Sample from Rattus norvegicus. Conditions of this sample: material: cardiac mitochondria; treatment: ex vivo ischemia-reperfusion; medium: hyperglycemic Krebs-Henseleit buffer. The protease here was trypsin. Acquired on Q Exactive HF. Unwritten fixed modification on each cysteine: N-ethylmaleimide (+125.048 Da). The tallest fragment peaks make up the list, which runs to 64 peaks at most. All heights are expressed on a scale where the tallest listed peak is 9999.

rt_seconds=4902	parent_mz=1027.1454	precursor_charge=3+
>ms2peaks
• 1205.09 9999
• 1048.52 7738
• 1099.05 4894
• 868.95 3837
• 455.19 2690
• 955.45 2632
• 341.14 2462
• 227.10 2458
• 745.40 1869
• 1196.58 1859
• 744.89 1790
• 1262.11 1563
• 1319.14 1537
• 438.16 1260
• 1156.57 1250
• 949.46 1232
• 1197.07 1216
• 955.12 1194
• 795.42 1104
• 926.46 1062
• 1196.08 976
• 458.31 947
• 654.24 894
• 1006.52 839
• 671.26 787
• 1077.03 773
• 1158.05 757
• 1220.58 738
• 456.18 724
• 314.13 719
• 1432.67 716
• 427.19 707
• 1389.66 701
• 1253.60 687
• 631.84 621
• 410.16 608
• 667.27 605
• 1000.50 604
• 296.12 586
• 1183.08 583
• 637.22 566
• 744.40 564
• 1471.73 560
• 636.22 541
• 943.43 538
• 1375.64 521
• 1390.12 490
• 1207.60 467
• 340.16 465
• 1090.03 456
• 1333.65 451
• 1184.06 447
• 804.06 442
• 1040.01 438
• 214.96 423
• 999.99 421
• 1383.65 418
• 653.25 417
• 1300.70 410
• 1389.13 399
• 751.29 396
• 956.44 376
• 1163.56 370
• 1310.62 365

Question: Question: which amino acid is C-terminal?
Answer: R = arginine.

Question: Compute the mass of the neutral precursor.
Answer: 3078.414 Da; that is (m/z − 1.00728) times 3.

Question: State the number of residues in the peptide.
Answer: 26 residues long.

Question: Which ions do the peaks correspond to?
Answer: 227.10: int PE | 296.12: b3-H2O | 314.13: b3 | 341.14: int PEN | 455.19: int PENN | 458.31: y4 | 631.84: y10++ | 653.25: b6-H2O | 654.24: b6-NH3 | 667.27: int PENNPD | 671.26: b6 | 744.89: y12++ | 745.40: y12++ 13C | 751.29: b7-NH3 | 795.42: y13++ | 868.95: y14++ | 926.46: y15++ | 955.12: y24+++ | 955.45: y24+++ 13C | 999.99: y16++ | 1000.50: y16++ 13C | 1040.01: y17-NH3++ | 1048.52: y17++ | 1090.03: y18-H2O++ | 1099.05: y18++ | 1156.57: y19++ | 1196.08: y20-H2O++ | 1196.58: y20-NH3++ | 1205.09: y20++ | 1253.60: y21-NH3++ | 1262.11: y21++ | 1310.62: y22-NH3++ | 1319.14: y22++ | 1383.65: y23++ | 1471.73: y12-NH3

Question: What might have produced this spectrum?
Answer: DTPENNPDTPFDFTPENYERIEAIVR - confident, 99%